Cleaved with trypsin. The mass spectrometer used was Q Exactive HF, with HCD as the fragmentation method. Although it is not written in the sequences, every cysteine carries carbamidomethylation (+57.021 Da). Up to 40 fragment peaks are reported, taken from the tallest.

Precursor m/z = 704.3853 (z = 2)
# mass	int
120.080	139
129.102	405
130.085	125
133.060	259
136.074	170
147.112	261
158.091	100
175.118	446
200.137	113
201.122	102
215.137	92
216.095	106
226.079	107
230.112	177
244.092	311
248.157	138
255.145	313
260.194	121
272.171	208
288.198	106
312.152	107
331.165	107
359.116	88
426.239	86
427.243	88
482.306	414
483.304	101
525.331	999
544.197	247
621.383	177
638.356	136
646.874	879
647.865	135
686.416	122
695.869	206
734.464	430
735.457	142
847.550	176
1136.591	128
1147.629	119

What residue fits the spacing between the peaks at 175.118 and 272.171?
Gap 97.053: proline (P), residue mass 97.053.

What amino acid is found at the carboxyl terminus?
The residue is arginine (R).

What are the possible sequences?
DQDNAIIRPLPR, probability 0.99

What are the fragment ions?
y1-NH3: 158.091
y1: 175.118
a2: 216.095
b2-H2O: 226.079
b2: 244.092
y2-NH3: 255.145
y2: 272.171
b3: 359.116
y4: 482.306
y9 2+: 525.331
b5: 544.197
y5-NH3: 621.383
y11-NH3 2+: 638.356
y11 2+: 646.874
precursor-NH3 2+: 695.869
y6-NH3: 734.464
y7-NH3: 847.550
b10: 1136.591